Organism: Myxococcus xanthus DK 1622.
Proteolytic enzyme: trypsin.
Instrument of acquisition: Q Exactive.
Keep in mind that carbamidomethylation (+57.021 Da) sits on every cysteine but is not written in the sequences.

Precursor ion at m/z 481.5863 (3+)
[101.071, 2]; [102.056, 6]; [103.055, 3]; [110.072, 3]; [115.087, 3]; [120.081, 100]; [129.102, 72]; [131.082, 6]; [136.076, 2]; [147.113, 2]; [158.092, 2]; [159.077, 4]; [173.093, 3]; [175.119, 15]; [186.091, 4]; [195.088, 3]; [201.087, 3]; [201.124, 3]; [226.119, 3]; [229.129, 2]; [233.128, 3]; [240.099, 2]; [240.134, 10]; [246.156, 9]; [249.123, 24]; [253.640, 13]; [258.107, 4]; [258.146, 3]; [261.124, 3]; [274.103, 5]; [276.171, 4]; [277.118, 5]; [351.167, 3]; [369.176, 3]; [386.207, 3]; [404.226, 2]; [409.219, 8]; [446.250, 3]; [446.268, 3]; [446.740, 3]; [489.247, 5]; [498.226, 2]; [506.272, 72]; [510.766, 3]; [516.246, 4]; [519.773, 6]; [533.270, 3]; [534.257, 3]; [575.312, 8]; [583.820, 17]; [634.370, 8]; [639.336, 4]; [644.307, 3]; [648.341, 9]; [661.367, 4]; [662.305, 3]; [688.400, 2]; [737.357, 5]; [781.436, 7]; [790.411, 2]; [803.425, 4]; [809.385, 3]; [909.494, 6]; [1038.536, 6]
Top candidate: FEKEQFKPYAR
Assignment confidence: 0.99
Calculated mass: 1441.7354 Da | Precursor error: +1.2 ppm | Bond coverage: 10 of 10 | Order not shown by the fragments: none
Marked peaks:
| m/z | ion |
|---|---|
| 101.071 | Q immonium |
| 102.056 | E immonium |
| 120.081 | F immonium |
| 136.076 | Y immonium |
| 158.092 | y1-NH3 |
| 175.119 | y1 |
| 229.129 | y2-NH3 |
| 233.128 | int. PY-CO |
| 240.099 | int. EQ-H2O |
| 240.134 | int. EK-H2O |
| 246.156 | y2 |
| 249.123 | a2 |
| 253.640 | y4 2+ |
| 258.107 | int. EQ |
| 258.146 | int. EK |
| 261.124 | int. PY |
| 276.171 | int. FK |
| 277.118 | b2 |
| 386.207 | int. KEQ |
| 409.219 | y3 |
| 446.740 | y7-NH3 2+ |
| 489.247 | y4-NH3 |
| 506.272 | y4 |
| 510.766 | y8-H2O 2+ |
| 516.246 | b4-H2O |
| 519.773 | y8 2+ |
| 533.270 | int. KEQF |
| 534.257 | b4 |
| 575.312 | y9-NH3 2+ |
| 583.820 | y9 2+ |
| 634.370 | y5 |
| 639.336 | y10-H2O 2+ |
| 644.307 | b5-H2O |
| 648.341 | y10 2+ |
| 781.436 | y6 |
| 809.385 | b6 |
| 909.494 | y7 |
| 1038.536 | y8 |